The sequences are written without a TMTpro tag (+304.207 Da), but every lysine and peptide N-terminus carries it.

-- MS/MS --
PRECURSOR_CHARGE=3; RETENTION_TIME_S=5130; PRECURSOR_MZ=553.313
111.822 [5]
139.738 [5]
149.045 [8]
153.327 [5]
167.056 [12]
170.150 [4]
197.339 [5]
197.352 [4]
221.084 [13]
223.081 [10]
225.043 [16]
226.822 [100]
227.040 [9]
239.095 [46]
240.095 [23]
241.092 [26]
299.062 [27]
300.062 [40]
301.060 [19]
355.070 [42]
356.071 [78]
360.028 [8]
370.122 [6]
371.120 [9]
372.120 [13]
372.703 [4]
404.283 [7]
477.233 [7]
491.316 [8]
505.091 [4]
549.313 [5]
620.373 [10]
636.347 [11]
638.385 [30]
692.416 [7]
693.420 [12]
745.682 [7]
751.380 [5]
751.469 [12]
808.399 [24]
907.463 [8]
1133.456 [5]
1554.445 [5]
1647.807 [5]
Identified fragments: 549.313 = y(4)+; 636.347 = y(5)+; 751.380 = y(6)+; 808.399 = y(7)+; 907.463 = y(8)+; 404.283 = b(1)+; 491.316 = b(2)+; 638.385 = b(3)+; 751.469 = b(4)+; 620.373 = b(3)-H2O+
Putative peptide: VSFIVGDSLNFR, 0.99
PTMs: only the fixed ones; Monoisotopic mass: 1656.9160 Da; Intensity explained: 17%; Bonds covered: 8 of 11; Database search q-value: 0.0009; From protein: Citrate synthase (citZ, Q6MQB4); Residues: 25-36; Organism: Bdellovibrio bacteriovorus; Order not fixed by the main ion series: L9-R12

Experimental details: The sample comes from Bdellovibrio bacteriovorus HD100. The protease here was trypsin. Mass spectrometer used: Orbitrap Fusion Lumos.